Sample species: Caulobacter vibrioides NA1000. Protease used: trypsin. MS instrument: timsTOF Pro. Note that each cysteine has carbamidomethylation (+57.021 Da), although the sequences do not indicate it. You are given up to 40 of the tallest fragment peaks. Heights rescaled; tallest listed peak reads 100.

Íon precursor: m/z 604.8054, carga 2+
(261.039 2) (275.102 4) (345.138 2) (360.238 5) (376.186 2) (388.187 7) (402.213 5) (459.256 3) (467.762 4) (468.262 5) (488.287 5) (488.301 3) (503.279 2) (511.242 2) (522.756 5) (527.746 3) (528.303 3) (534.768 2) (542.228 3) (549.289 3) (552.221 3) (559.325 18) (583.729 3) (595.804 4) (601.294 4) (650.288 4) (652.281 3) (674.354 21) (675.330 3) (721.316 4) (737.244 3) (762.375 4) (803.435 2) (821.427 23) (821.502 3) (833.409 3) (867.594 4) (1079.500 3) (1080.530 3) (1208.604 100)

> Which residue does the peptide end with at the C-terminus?
Residue: arginine (R).

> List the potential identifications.
[Gln->pyro-Glu]-QYIFDAQGKR
How sure: 99%

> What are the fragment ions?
{"b2": 275.102, "y3": 360.238, "internal IFD": 376.186, "b3": 388.187, "y7-H2O^2+": 402.213, "y8^2+": 467.762, "y8^2+ isotope": 468.262, "y4": 488.287, "y9^2+": 549.289, "y5": 559.325, "parent-H2O^2+": 595.804, "b5": 650.288, "y6": 674.354, "b6": 721.316, "y7": 821.427, "y9-NH3": 1080.530, "parent": 1208.604}